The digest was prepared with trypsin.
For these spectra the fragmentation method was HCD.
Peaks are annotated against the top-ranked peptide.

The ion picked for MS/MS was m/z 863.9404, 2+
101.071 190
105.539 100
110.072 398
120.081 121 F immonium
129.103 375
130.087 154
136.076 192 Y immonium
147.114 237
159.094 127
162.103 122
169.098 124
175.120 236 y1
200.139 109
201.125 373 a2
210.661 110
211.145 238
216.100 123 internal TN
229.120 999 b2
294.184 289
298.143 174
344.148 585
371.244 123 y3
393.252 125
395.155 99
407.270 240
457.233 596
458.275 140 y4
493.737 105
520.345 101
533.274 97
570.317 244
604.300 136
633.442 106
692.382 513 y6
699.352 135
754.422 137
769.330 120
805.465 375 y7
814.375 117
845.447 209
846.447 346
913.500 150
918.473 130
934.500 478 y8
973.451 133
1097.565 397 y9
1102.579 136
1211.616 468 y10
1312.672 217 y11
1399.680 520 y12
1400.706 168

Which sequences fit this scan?
VEVSTNYEISFSPVR [0.99]